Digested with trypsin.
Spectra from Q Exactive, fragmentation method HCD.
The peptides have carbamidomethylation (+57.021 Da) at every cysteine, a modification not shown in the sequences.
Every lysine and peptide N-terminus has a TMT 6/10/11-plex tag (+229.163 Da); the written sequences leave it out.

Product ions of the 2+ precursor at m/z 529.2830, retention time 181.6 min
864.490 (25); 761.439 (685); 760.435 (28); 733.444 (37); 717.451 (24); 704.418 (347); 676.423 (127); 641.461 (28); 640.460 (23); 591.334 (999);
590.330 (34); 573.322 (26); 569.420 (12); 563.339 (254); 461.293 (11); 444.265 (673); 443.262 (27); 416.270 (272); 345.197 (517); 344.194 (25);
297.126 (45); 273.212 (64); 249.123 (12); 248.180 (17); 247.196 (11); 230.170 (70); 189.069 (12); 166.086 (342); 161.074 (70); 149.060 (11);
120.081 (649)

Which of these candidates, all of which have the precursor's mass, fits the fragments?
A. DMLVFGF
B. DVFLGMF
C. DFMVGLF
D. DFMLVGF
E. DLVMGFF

Answer B: DVFLGMF. Ion types: b and y; matched: 2 for A, 7 for B, 2 for C, 2 for D and 2 for E.

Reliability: 99%
Annotation: 166.09 -> y1, 297.13 -> y2, 345.20 -> b1, 444.27 -> b2, 591.33 -> b3, 704.42 -> b4, 761.44 -> b5, 573.32 -> b3-18, 416.27 -> a2, 563.34 -> a3, 676.42 -> a4, 733.44 -> a5, 161.07 -> internal GM-28, 189.07 -> internal GM, 120.08 -> imm F, 230.17 -> tag ion